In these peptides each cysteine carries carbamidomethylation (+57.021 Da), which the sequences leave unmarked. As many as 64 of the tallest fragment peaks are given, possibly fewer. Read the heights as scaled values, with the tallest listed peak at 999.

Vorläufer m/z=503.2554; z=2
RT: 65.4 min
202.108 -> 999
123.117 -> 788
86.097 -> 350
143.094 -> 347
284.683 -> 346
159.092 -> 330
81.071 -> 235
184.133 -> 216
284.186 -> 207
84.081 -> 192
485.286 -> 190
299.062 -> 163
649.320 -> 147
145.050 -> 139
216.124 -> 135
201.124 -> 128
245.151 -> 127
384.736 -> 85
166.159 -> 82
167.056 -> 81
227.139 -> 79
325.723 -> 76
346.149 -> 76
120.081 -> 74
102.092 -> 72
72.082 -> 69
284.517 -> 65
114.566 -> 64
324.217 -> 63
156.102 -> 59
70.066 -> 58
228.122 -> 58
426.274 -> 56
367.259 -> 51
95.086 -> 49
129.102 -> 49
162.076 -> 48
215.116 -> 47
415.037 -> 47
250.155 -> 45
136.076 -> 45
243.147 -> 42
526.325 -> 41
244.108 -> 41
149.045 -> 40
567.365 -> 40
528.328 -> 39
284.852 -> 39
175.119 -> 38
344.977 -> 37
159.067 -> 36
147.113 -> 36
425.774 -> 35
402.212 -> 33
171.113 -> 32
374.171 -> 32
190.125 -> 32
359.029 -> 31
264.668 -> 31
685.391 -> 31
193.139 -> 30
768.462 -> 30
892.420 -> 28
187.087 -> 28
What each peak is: 147.11 [y(1)+ +K], 649.32 [y(5)+], 892.42 [y(7)+ +GW], 171.11 [b(2)+ +IG], 129.10 [y(1)-H2O+], 70.07 [imm. P], 84.08 [imm. K-NH3], 86.10 [imm. L/I], 120.08 [imm. F], 159.09 [imm. W]
Best candidate: IGWPFEEK, probability 90%
Modified residues: none | Elemental formula: C49H68N10O13 | Precursor mass error: -0.5 ppm | Protein match: Uncharacterized protein (Esi_0010_0114, D8LC15) | Location: 109-116 | Residues the ladder does not order: P4-E7

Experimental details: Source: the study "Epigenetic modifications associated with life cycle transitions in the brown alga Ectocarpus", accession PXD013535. The sample originates from Ectocarpus siliculosus. Recorded for this sample: strain: Ec32; material: histones from isolated nuclei; extract: acid-extracted histones, SDS-PAGE gel band, protease digest. Proteins were digested with trypsin. Acquisition details: instrument Q Exactive HF-X, fragmentation HCD.